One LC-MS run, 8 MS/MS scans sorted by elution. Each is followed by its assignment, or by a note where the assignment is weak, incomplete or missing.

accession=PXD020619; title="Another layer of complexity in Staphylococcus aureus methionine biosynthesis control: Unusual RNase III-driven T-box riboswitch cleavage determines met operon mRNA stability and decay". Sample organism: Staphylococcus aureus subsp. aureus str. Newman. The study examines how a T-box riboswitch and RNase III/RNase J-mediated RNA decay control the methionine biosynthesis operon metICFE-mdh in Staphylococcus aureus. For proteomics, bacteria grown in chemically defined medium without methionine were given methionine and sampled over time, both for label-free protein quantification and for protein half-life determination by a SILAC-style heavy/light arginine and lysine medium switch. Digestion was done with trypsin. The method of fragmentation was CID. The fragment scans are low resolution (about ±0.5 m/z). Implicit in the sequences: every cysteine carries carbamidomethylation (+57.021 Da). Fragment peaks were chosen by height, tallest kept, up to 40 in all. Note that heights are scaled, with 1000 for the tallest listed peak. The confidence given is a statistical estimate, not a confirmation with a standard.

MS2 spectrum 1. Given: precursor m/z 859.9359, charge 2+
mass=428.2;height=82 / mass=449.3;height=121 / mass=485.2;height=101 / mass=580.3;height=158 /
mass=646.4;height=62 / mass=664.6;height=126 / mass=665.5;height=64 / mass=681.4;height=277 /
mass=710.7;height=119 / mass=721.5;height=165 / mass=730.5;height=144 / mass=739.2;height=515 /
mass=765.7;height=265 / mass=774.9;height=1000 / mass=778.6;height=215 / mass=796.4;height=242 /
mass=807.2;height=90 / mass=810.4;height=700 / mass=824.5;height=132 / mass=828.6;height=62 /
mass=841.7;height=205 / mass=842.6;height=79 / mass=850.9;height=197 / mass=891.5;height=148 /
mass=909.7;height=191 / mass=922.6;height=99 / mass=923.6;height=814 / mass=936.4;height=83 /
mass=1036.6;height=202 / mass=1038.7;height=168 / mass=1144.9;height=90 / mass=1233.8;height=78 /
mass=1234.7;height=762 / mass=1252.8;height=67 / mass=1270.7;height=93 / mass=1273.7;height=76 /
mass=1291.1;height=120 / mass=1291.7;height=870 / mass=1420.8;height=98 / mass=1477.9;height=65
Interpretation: AVAGEGPTLIETMTYR[Label:13C(6)15N(4)] (prob. 99%)
Error: -0.7 ppm
Bonds covered: 12 of 15
Observed mass: 1717.857 Da
Assignments:
428.2  b5
449.3  y3
485.2  b6
580.3  y4
646.4  y11++
681.4  y5
730.5  y13-H2O++
739.2  y13++
774.9  y14++
778.6  b9-H2O
796.4  b9
810.4  y6
824.5  y15++
850.9  parent-H2O++
891.5  b10-H2O
909.7  b10
923.6  y7
1036.6  y8
1038.7  b11
1234.7  y10
1252.8  b13-H2O
1270.7  b13
1273.7  y11-H2O
1291.7  y11
1420.8  y12
1477.9  y13

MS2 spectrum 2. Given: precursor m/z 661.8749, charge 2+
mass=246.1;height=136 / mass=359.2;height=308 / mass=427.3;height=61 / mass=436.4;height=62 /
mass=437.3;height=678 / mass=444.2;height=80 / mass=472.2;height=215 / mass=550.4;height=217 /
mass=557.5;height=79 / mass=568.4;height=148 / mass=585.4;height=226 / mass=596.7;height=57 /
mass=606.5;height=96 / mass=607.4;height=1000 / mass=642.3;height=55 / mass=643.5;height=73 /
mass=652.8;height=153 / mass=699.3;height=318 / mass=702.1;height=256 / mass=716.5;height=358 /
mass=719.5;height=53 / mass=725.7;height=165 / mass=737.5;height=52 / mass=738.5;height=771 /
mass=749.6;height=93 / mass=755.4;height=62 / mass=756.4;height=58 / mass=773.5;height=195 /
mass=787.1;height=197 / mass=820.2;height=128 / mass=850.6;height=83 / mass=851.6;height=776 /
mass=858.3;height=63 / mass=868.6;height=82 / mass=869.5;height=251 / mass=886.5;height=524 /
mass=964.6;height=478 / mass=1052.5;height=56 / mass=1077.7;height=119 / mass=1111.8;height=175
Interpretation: MNIILMGLPGAGK[Label:13C(6)15N(2)] (prob. 99%)
Error: +0.8 ppm
Bonds covered: 9 of 12
Observed mass: 1321.735 Da
Assignments:
246.1  b2
359.2  b3
437.3  y5
472.2  b4
550.4  y6
557.5  a5
568.4  b5-NH3
585.4  b5
596.7  y12++
607.4  y7
652.8  parent-H2O++
716.5  b6
738.5  y8
755.4  b7-H2O
773.5  b7
851.6  y9
868.6  b8-H2O
869.5  b8-NH3
886.5  b8
964.6  y10
1077.7  y11
1111.8  b11

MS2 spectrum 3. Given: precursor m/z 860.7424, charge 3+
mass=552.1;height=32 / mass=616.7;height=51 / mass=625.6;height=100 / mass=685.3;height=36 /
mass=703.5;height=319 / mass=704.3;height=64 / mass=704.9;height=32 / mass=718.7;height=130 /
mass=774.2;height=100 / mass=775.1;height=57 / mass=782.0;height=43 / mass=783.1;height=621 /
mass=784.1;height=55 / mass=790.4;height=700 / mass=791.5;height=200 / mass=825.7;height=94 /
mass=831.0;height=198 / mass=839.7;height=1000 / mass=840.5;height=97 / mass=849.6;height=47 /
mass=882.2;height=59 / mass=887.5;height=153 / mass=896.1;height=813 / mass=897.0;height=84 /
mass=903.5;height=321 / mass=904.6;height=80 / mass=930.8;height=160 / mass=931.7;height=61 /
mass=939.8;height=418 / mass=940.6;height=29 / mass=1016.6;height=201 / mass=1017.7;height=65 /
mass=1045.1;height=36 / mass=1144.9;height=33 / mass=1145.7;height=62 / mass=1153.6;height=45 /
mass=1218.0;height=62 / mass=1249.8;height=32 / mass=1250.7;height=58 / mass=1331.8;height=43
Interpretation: NN[Deamidated]GGGHLNHSLFWELLSPNSEEK (prob. 50%); else NNGGGHLN[Deamidated]HSLFWELLSPNSEEK (prob. 10%); else N[Deamidated]NGGGHLNHSLFWELLSPNSEEK (prob. 5%); else none of these (prob. 35%)
The doubt is over which residue is modified.
Observed mass: 2579.205 Da
Assignments (top candidate):
625.6  b12++
685.3  y6-H2O
703.5  y6
704.3  y6 iso1
718.7  b13++
774.2  b14-H2O++ or b14-NH3++
783.1  b14++
790.4  y7
791.5  y7 iso1
839.7  b15++
896.1  b16++
903.5  y8
904.6  y8 iso1
930.8  b17-H2O++
939.8  b17++
1016.6  y9
1017.7  y9 iso1
1045.1  b19++
1145.7  y10
1249.8  b12
1331.8  y11

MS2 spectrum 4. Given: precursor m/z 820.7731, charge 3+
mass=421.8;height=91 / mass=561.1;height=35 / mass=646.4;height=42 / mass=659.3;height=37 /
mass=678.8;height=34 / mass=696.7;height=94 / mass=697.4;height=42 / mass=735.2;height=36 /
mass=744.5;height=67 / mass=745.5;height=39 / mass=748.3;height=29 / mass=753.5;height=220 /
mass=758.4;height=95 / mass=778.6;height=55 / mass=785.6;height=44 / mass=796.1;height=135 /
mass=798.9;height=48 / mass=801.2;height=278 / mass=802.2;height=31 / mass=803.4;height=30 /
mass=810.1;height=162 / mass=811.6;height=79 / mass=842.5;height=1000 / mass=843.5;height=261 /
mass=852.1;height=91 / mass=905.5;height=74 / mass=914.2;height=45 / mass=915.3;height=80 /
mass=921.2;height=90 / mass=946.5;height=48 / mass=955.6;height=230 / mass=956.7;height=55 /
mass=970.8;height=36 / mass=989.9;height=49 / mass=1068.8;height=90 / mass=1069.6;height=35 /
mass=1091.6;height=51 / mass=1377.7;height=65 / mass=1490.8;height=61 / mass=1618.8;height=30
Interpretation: KIGMTQVFGEN[Deamidated]GELIPVTVVEAK (prob. 85%); else none of these (prob. 15%)
Error: -0.3 ppm
Bonds covered: 8 of 22
Observed mass: 2459.297 Da
Assignments:
421.8  y8++
646.4  y6
659.3  b6
696.7  b13++
744.5  b14-H2O++
753.5  b14++
758.4  b7
778.6  y15++
801.2  b15-H2O++
810.1  b15++
842.5  y8
843.5  y8 iso1
852.1  y16++
905.5  b8
955.6  y9
1068.8  y10
1069.6  y10 iso1
1091.6  b10
1618.8  b15

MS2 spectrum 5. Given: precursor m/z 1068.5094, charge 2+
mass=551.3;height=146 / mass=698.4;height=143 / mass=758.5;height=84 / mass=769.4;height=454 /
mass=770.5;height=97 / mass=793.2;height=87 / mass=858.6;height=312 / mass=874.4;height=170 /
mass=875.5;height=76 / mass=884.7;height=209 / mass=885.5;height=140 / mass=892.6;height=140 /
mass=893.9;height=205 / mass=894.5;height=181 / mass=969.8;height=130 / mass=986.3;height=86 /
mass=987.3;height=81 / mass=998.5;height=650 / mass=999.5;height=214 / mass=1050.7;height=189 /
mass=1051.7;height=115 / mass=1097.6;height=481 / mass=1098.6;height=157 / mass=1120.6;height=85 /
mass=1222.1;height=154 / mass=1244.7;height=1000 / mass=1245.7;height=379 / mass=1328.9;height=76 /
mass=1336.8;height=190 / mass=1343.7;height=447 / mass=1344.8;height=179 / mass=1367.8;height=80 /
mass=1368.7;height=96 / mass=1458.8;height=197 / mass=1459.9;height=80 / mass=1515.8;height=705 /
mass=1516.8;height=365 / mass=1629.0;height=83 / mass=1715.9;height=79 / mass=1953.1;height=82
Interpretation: YWASLGDVFVNDAFGTAHR[Label:13C(6)15N(4)] (prob. 99%)
Error: -2.7 ppm
Bonds covered: 12 of 18
Observed mass: 2135.004 Da
Assignments:
551.3  y5
698.4  y6
758.5  y14++
769.4  y7
770.5  y7 iso1
858.6  y16++
874.4  b8-H2O
875.5  b8-H2O iso1
884.7  y8
885.5  y8 iso1
892.6  b8
998.5  y9
999.5  y9 iso1
1097.6  y10
1098.6  y10 iso1
1120.6  b10-H2O
1244.7  y11
1245.7  y11 iso1
1343.7  y12
1344.8  y12 iso1
1367.8  b12
1458.8  y13
1459.9  y13 iso1
1515.8  y14
1516.8  y14 iso1
1629.0  y15
1715.9  y16

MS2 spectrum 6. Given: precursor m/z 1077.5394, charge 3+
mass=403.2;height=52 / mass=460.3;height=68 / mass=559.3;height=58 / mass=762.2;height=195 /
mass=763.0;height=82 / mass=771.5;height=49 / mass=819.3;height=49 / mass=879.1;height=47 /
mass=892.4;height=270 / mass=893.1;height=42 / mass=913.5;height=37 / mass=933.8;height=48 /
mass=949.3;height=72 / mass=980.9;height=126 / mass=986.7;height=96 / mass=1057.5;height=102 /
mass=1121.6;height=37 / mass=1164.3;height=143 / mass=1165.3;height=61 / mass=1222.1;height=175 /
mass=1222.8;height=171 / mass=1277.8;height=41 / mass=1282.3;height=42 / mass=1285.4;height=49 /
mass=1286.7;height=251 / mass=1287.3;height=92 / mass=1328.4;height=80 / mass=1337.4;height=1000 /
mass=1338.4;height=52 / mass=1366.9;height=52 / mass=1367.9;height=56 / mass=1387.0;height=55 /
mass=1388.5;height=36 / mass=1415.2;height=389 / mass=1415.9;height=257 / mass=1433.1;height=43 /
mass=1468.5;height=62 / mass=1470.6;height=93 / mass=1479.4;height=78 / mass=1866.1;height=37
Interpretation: [Delta:H(2)C(2)]-TFQGVTEDSTNEIFLRPETAQGIFVNYK (prob. 40%); else none of these (prob. 60%)
Observed mass: 3229.596 Da
Assignments:
403.2  b3
460.3  b4
559.3  b5
762.2  y13++
771.5  b7-H2O
892.4  y15++
1164.3  y20++
1366.9  y12
1367.9  y12 iso1
1415.2  y25++

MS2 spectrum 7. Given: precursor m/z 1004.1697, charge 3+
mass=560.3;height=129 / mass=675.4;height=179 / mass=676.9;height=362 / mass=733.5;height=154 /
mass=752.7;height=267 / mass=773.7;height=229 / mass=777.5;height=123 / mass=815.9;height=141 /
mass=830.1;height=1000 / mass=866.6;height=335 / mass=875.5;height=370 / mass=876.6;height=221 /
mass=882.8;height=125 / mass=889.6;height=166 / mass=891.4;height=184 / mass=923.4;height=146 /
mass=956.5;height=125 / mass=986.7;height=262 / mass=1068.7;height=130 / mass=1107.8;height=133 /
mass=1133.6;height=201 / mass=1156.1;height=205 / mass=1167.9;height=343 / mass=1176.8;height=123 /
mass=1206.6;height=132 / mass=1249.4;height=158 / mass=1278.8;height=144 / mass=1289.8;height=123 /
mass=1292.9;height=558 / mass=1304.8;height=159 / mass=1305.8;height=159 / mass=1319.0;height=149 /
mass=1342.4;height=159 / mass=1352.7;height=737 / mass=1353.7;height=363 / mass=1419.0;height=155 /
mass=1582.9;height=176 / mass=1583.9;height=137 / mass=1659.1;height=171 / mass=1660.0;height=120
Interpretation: [Delta:H(2)C(2)]-TLDIGGDKELSYLNLPEEMNPFLGYR (prob. 25%); else none of these (prob. 75%)
Observed mass: 3009.487 Da
Assignments:
676.9  y11++
733.5  y12++
752.7  y6
773.7  b14++
830.1  b15++
866.6  y7
1068.7  b10
1319.0  b12
1352.7  y11
1353.7  y11 iso1
1419.0  b25++
1659.1  b15
1660.0  b15 iso1

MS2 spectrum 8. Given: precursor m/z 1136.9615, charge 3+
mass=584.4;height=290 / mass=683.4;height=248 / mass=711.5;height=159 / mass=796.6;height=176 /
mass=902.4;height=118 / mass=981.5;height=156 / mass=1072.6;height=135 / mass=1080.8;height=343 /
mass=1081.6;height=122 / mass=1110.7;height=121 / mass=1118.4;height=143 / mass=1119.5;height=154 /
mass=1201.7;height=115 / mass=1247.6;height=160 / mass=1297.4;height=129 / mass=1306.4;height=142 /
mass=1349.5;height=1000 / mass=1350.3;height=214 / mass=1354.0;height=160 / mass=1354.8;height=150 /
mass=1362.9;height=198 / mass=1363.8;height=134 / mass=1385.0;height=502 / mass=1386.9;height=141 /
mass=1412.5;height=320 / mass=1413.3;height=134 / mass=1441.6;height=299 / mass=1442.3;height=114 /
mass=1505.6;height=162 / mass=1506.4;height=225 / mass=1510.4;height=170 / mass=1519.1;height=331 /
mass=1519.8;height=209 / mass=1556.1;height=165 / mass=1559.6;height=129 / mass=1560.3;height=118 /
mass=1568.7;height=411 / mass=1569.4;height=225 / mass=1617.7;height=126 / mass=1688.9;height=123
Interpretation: LGKVEIAPEVLSVIASIATSEVEGITGHFAELK selected as M+1 (prob. 90%)
Bonds covered: 10 of 32
Observed mass: 3407.863 Da (M+1 peak)
Assignments:
683.4  a7
711.5  b7
902.4  y8
981.5  b20-NH3++ or b20-H2O++
1072.6  y10
1201.7  y11
1349.5  y26++
1385.0  y27++
1441.6  y28++
1510.4  b30++
1519.8  b15
1617.7  y15
1688.9  y16